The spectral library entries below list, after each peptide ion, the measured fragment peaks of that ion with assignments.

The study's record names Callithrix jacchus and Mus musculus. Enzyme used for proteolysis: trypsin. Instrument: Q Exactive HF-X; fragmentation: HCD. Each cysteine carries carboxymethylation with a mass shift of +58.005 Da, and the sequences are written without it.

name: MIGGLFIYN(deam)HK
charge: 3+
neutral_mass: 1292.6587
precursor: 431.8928
x: [120.081, 217.136, 104.053, 492.292, 110.071, 228.134, 129.102, 284.171, 172.115, 175.119, 379.207, 605.375, 240.134, 225.196, 562.261, 136.075, 518.307, 675.344, 147.112, 233.163, 361.025, 187.143, 609.298, 272.175, 258.144, 266.161, 199.180, 304.206, 201.123, 159.092, 186.123, 245.129, 130.086, 141.102, 544.251, 101.071, 156.076, 143.118, 822.413, 102.055, 375.203, 229.155, 399.198, 171.112, 215.139, 233.095, 766.429, 227.175, 359.172, 331.211, 158.093, 285.135, 416.157, 215.085, 200.140, 261.160, 253.093, 130.065, 313.224, 217.083, 173.128, 718.459, 169.098, 134.027]
intensity: [9999, 5419, 4045, 3728, 3193, 2761, 2756, 2719, 2641, 2614, 2602, 2549, 2447, 2351, 2064, 1931, 1640, 1535, 1455, 1246, 1197, 1156, 1150, 1143, 1122, 1056, 1029, 996, 980, 972, 929, 923, 910, 908, 893, 889, 870, 854, 821, 797, 770, 750, 678, 638, 636, 614, 608, 600, 591, 561, 551, 541, 539, 528, 528, 528, 507, 501, 490, 456, 439, 431, 426, 420]
ion: ["immonium F", "a2", "immonium M", null, "immonium H", "internal IGG", "y1-H2O", "y2", null, null, null, null, null, null, "y4", "immonium Y", null, "y5", "y1", null, null, null, null, null, null, "y2-H2O", null, null, null, null, null, "b2", "y1-NH3", null, "y4-H2O", null, null, null, "y6", null, "internal GGLF", null, "y3", null, null, null, null, null, "b4", null, null, null, "internal YN(deam)H", null, null, null, null, null, null, null, null, null, null, null]
Confidence: 0.99

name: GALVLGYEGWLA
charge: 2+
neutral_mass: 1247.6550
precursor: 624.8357
x: [242.150, 159.091, 203.139, 341.218, 130.065, 120.081, 203.085, 313.223, 136.076, 244.109, 175.089, 373.150, 197.128, 104.053, 706.316, 147.113, 185.165, 129.102, 678.323, 233.165, 355.234, 101.071, 90.055, 565.237, 426.308, 664.362, 777.454, 87.100, 213.159, 848.492, 221.128, 221.092, 350.134, 261.160, 593.232, 357.191, 355.138, 249.123, 294.180, 463.219, 371.191, 102.055, 258.107, 491.190, 110.072, 187.087, 409.279, 327.239, 87.056, 243.156, 130.086, 454.302, 201.123, 171.113, 129.066, 213.518, 214.154, 296.196, 143.118, 300.172, 604.275, 157.133, 299.170, 407.266]
intensity: [9999, 5185, 4091, 3569, 3506, 2622, 2124, 2075, 1769, 1636, 1548, 1522, 1506, 1479, 1250, 1150, 1121, 1064, 1031, 1020, 1000, 997, 978, 972, 967, 826, 817, 807, 801, 768, 765, 764, 746, 742, 738, 737, 731, 721, 721, 707, 696, 693, 669, 665, 640, 640, 640, 630, 621, 615, 597, 593, 590, 570, 565, 544, 532, 513, 507, 500, 489, 481, 475, 470]
ion: ["b3", "immonium W", "y2", "b4", null, null, null, "a4", "immonium Y", null, null, "internal EGW", null, null, null, null, null, null, null, null, null, "a2", "y1", null, "a5", null, null, null, null, null, null, null, "internal GYE", null, null, "internal GWL", "internal EGW-H2O", null, null, "internal LGYE", null, "immonium E", null, null, null, null, null, null, null, null, null, "b5", null, null, "b2", null, "a3", null, null, null, null, null, null, null]
Confidence: 0.99

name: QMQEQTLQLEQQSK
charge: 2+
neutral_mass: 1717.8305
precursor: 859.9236
x: [732.388, 371.138, 1074.576, 927.483, 619.304, 258.108, 973.530, 167.081, 234.144, 842.418, 129.102, 260.107, 184.107, 490.257, 338.179, 241.081, 232.141, 388.162, 242.095, 711.276, 850.916, 232.112, 362.203, 1331.673, 500.181, 200.138, 147.113, 1202.637, 227.104, 243.080, 345.178, 841.401, 473.239, 175.119, 240.098, 370.155, 304.198, 729.288, 369.141, 1442.717, 472.254, 230.114, 517.209, 130.087, 183.113, 1185.610, 344.195, 545.304, 257.125, 214.101, 129.066, 1219.541, 256.131, 212.104, 341.145, 627.253, 343.205, 601.298, 386.168, 204.087, 138.055, 328.152, 969.446, 824.366]
intensity: [9999, 9794, 9438, 9354, 7385, 7074, 6824, 6236, 5990, 5428, 5091, 5056, 4871, 4601, 4476, 4264, 4150, 3990, 3797, 3736, 3640, 3590, 3579, 3573, 3539, 3406, 3323, 3306, 3302, 3275, 3272, 3272, 3112, 3059, 2889, 2610, 2498, 2409, 2312, 2287, 2284, 2101, 2084, 2077, 2077, 2052, 2043, 1931, 1927, 1898, 1880, 1833, 1831, 1823, 1815, 1811, 1763, 1761, 1757, 1756, 1736, 1729, 1710, 1693]
ion: ["y6", "b3-NH3", "y9", null, "y5", "internal QE", "y8", null, "y2", null, "y1-H2O", "b2", null, "y4", null, null, null, "b3", "b2-H2O", null, "p-H2O++", "a2", "y3", "y11", "b4-NH3", null, "y1", "y10", null, "b2-NH3", "y3-NH3", null, "y4-NH3", null, "internal QE-H2O", "b3-H2O", null, "b6-NH3", null, "y12-NH3", "y4-H2O", "internal QT", "b4", "y1-NH3", null, "y10-NH3", "y3-H2O", null, "internal QQ", null, null, null, null, "internal QT-H2O", null, "b5-H2O", null, "y5-H2O", "internal QEQ", null, null, null, "b8-H2O", null]
Confidence: 0.99

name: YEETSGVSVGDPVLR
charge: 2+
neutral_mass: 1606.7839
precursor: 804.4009
x: [187.107, 484.323, 136.076, 1117.599, 842.471, 293.112, 265.118, 120.081, 656.374, 191.118, 1085.588, 260.106, 998.563, 175.119, 129.102, 348.120, 304.130, 173.128, 347.171, 1261.579, 1162.512, 1188.643, 755.439, 1186.643, 219.112, 241.064, 1118.586, 1262.548, 201.123, 428.260, 134.027, 422.154, 1178.515, 1315.672, 147.113, 747.382, 322.140, 235.144, 1422.577, 607.316, 376.116, 421.208, 653.287, 554.226, 243.079, 255.145, 553.345, 185.092, 475.184, 1163.499, 935.459, 149.074, 331.146, 243.135, 173.092, 941.543, 907.461, 138.055, 141.102, 215.140, 213.088, 1033.468, 218.149, 214.017]
intensity: [9999, 5278, 4152, 3913, 3479, 2539, 2175, 1987, 1725, 1573, 1568, 1546, 1477, 1301, 1213, 1191, 1087, 1080, 1048, 1034, 1028, 980, 870, 870, 850, 802, 780, 759, 745, 743, 740, 728, 706, 699, 663, 661, 644, 621, 614, 608, 606, 596, 587, 584, 550, 517, 503, 491, 482, 467, 459, 459, 456, 450, 448, 447, 438, 425, 423, 409, 406, 406, 402, 402]
ion: [null, "y4", "immonium Y", null, "y8", "b2", "a2", null, "y6", null, "y11", null, "y10", "y1", null, null, null, null, null, null, null, null, "y7", "y12", null, null, null, null, null, null, null, "b3", null, "y13", null, null, null, null, null, null, null, null, null, null, null, null, null, null, null, null, null, null, null, null, null, "y9", null, null, null, null, null, null, null, null]
Confidence: 0.99

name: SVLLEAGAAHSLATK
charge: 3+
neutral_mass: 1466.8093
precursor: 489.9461
x: [159.113, 187.108, 199.180, 110.071, 227.175, 120.081, 129.102, 147.112, 926.500, 200.140, 215.138, 130.086, 136.076, 243.134, 855.463, 171.150, 213.254, 767.409, 1055.553, 656.371, 304.211, 300.192, 114.092, 102.056, 248.161, 183.150, 519.313, 388.231, 104.053, 231.114, 183.113, 751.398, 524.280, 439.230, 864.475, 727.409, 175.119, 173.092, 260.107, 243.110, 432.737, 608.319, 880.498, 319.197, 201.125, 213.279, 211.144, 750.396, 604.335, 729.455, 304.172, 567.323, 223.154, 251.151, 217.082, 506.269, 595.284, 356.221, 1056.538, 155.117, 225.097, 228.136, 197.129, 616.360]
intensity: [9999, 4179, 4033, 2363, 2058, 1727, 1711, 1570, 1383, 1266, 1012, 983, 940, 926, 923, 898, 875, 832, 814, 811, 794, 717, 703, 684, 619, 606, 581, 558, 542, 516, 511, 485, 484, 478, 468, 446, 438, 437, 427, 421, 410, 408, 384, 373, 372, 366, 363, 363, 347, 343, 335, 335, 319, 309, 289, 287, 281, 281, 278, 278, 275, 270, 266, 263]
ion: ["a2", "b2", "internal LL-CO", "immonium H", "internal LL", null, "y1-H2O", "y1", "y10", null, "internal LE-CO", "y1-NH3", null, "internal LE", "y9", null, null, null, "y11", "y6", null, "b3", null, "immonium E", "y2", null, "y5", null, null, null, "internal SL-H2O", null, null, null, null, "y7", null, "internal AT", null, null, null, null, null, "y3", "internal SL", null, null, null, null, null, null, null, null, null, null, null, null, "internal LLE", null, null, "internal HS", null, null, null]
Confidence: 0.99